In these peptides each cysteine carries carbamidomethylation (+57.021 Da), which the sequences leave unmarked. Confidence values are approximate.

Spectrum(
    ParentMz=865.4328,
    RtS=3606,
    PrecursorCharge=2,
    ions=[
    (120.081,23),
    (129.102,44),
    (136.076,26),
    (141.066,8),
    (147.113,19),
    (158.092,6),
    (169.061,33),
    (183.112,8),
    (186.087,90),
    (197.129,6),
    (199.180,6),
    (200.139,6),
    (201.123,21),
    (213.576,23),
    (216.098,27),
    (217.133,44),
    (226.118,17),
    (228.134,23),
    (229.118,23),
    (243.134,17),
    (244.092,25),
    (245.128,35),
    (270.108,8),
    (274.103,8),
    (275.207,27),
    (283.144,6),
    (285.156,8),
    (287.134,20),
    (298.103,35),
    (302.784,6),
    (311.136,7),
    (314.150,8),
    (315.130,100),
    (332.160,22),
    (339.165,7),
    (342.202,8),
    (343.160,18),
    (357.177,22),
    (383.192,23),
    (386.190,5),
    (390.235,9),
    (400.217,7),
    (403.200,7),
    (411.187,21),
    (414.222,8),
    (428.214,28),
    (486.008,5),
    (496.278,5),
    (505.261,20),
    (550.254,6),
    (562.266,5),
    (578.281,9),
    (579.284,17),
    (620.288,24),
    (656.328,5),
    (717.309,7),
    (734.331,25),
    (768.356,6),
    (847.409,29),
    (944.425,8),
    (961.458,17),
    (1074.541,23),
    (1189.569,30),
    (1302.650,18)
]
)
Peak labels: y1 +K = 147.113, y2 +K = 275.207, y3 +D = 390.235, y4 +D = 505.261, y5 +D = 620.288, y6 +N = 734.331, y7 +I = 847.409, y8 +N = 961.458, y9 +L = 1074.541, y10 +D = 1189.569, y11 +I = 1302.650, b2 +AN = 186.087, b3 +E = 315.130, b4 +L = 428.214, b6 +ID = 656.328, y1-H2O = 129.102, y6-NH3 = 717.309, y8-NH3 = 944.425, b2-NH3 = 169.061, b3-NH3 = 298.103, b4-NH3 = 411.187, a2 = 158.092, a3 = 287.134, a4 = 400.217, int LN-CO = 200.139, int ID-CO = 201.123, int NE-CO = 216.098, int LN = 228.134, int ID = 229.118, int EL = 243.134, int NE = 244.092, int NEL-H2O = 339.165, int LID = 342.202, int DLN = 343.160, int NEL = 357.177
Possible sequences:
  ANELIDLNINDDDKK (prob. 99%)
Chemical formula: C72H120N20O29
Precursor mass error: -1.1 ppm
Bonds covered: 13 of 14
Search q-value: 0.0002
Species: Saccharomyces cerevisiae
Cleavage: one end was not made by the enzyme
Order not shown by the fragments: A1-N2

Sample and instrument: Sample source (organism): Saccharomyces cerevisiae. Conditions of this sample: medium: YPD. Digestion: trypsin. The measurements were made on Q Exactive HF.